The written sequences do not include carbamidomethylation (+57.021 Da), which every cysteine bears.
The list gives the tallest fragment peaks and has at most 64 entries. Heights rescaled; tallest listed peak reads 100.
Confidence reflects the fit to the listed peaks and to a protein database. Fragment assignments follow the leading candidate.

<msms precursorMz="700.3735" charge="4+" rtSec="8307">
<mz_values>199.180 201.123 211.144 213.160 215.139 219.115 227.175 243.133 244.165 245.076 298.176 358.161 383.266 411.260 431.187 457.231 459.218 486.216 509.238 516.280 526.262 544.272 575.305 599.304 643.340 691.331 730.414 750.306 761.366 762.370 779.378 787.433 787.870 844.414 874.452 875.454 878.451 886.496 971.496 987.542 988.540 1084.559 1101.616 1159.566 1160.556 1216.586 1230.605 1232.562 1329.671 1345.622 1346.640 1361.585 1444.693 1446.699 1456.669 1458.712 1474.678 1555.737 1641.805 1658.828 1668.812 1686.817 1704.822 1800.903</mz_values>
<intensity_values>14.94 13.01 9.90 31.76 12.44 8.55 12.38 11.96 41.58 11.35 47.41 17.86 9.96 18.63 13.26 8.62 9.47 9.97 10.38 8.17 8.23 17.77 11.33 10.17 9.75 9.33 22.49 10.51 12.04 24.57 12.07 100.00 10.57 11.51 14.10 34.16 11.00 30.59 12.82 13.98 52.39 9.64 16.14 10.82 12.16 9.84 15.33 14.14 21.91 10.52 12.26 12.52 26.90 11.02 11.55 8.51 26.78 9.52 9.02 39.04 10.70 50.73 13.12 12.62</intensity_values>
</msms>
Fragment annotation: 244.165 -> y2 +PK | 730.414 -> y7 | 787.433 -> y8 +G | 886.496 -> y9 +V | 213.160 -> b2 +VL | 457.231 -> b4 +ED | 844.414 -> b8 | 1216.586 -> b11 +KED | 1329.671 -> b12 +I | 1444.693 -> b13 +D | 1686.817 -> b15 +EI | 1555.737 -> b14-H2O | 1668.812 -> b15-H2O | 1658.828 -> a15 | 358.161 -> internal LED | 383.266 -> internal ILVG
Top hit: VLEDAGMKKEDIDEIILVGGSTQIPK [0.90]
Modified residues: none; Elemental formula: C122H208N30O42S; Explained intensity: 39%; Precursor neutral mass: 2797.465 Da; Order not fixed by the main ion series: V1-L2, E3-D4, A5-K8, K9-D11, E14-I15, G20-I24, P25-K26
Further peaks fit a co-eluting peptide: SPLIILADADIEK, charge 2, m/z 699.40; its peaks: 298.176 -> b3 | 411.260 -> b4 | 575.305 -> y5 | 761.366 -> y7 | 874.452 -> y8

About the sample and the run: The biological source of the sample is Schistosoma mansoni. Experimental condition: material: male posterior third (back end); time: adult, 45 days after mouse infection; sex: male. Peptides were produced with trypsin as the protease.